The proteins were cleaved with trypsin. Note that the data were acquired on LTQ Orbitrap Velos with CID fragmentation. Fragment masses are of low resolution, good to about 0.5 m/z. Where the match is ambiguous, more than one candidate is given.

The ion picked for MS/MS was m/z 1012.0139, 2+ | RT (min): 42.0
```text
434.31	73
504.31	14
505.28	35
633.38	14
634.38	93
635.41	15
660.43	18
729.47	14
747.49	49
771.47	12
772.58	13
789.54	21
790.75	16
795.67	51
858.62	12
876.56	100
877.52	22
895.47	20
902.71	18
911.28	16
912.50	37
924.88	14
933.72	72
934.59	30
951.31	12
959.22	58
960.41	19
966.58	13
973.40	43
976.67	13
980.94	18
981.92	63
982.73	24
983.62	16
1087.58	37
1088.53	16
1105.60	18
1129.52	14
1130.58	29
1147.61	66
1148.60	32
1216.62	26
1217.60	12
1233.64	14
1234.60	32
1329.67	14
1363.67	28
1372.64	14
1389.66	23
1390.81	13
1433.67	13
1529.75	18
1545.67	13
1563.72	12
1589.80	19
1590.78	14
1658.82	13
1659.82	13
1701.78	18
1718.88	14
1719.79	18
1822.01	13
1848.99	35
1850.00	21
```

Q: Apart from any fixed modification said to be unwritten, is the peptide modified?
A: Yes, modified as follows: an iTRAQ 8-plex tag on the N-terminus.

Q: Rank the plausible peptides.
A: [+304.2054]-EAELEGATEETVRER
Chance of being right: 0.99

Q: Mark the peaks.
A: 434.31: b1, 505.28: b2, 634.38: b3, 635.41: b3 13C, 660.43: y5, 729.47: b4-H2O, 747.49: b4, 771.47: y6-H2O, 789.54: y6, 795.67: y14++, 858.62: b5-H2O, 876.56: b5, 877.52: b5 13C, 933.72: b6, 934.59: b6 13C, 1087.58: b8-H2O, 1088.53: b8-H2O 13C, 1105.60: b8, 1130.58: y10-NH3, 1147.61: y10, 1148.60: y10 13C, 1216.62: b9-H2O, 1217.60: b9-H2O 13C, 1234.60: b9, 1363.67: b10, 1389.66: y12, 1390.81: y12 13C, 1563.72: b12, 1589.80: y14, 1590.78: y14 13C, 1719.79: b13, 1848.99: b14, 1850.00: b14 13C

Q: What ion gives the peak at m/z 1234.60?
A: The ion observed at m/z 1234.60 is b9. It represents the first 9 residues (EAELEGATE), charge 1+.

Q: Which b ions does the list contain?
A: b1, b2, b3, b4, b5, b6, b8, b9, b10, b12, b13 and b14.

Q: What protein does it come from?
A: Methylthioribose-1-phosphate isomerase (Mri1, Q5HZE4, Rattus norvegicus), residues 110 to 124.

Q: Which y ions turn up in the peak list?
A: y5, y6, y10, y12 and y14.